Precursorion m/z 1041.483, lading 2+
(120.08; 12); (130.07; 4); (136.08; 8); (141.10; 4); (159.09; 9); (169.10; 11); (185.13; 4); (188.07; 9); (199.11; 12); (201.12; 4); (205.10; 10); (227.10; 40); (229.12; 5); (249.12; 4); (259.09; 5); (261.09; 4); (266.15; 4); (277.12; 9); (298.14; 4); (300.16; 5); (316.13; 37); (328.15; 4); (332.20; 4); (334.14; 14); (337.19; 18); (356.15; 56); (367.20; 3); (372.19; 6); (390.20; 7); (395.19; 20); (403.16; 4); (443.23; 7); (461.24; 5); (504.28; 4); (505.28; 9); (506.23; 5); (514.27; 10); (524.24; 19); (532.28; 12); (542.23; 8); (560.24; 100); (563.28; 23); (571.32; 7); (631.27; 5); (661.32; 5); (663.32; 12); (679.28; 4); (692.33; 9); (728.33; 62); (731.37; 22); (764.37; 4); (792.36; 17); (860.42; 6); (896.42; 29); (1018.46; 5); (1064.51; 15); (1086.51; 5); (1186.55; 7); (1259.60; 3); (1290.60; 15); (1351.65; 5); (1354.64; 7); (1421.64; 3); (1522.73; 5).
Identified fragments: 205.10 y1 +W, 334.14 y2 +E, 560.24 y4 +PE, 631.27 y5 +A, 728.33 y6 +P, 896.42 y8 +PA, 1064.51 y10 +PA, 1290.60 y12 +PE, 277.12 b2 +EF, 390.20 b3 +L, 461.24 b4 +A, 532.28 b5 +A, 663.32 b6 +M, 792.36 b7 +E, 1018.46 b9 +PE, 1186.55 b11 +PA, 1354.64 b13 +PA, 1522.73 b15 +PA, 316.13 y2-H2O, 542.23 y4-H2O, 372.19 b3-H2O, 443.23 b4-H2O, 514.27 b5-H2O, 249.12 a2, 504.28 a5, 764.37 a7, 141.10 internal-PA-CO, 169.10 internal-PA, 185.13 internal-LA, 199.11 internal-EP-CO, 227.10 internal-EP, 259.09 internal-EE, 261.09 internal-ME, 266.15 internal-PAP, 298.14 internal-EPA, 332.20 internal-FLA, 337.19 internal-PAPA, 356.15 internal-EPE, 395.19 internal-PEPA, 403.16 internal-AAME, 505.28 internal-PAPAPA, 524.24 internal-PAPEE, 563.28 internal-PEPAPA, 120.08 Imm-F, 159.09 Imm-W
Top hit: EFLAAMEPEPAPAPAPEEW, 99%
Mods: none | Molecular formula: C96H136N20O30S | Intensity explained: 85% | Backbone bonds with an ion: 13 of 18 | Protein's organism: Homo sapiens | Observed mass: 2080.951 Da | Residues the ladder does not order: E1-F2, P8-E9, P10-A11, P12-A13, P16-E17

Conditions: Sample species: Homo sapiens. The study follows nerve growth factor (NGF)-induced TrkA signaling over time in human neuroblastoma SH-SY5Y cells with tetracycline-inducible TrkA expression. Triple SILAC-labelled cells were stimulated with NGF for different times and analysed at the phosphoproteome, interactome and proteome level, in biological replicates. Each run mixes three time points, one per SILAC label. The sample: strain: SH-SY5Y; material: cells; genotype: tetracycline-inducible TrkA expression, induced; treatment: NGF with and without cycloheximide, unstimulated control (SILAC mix); method: Q Exactive, triple SILAC labelling; silac time points: 0 min, 120 min, 120 min with cycloheximide. Fragmentation = HCD.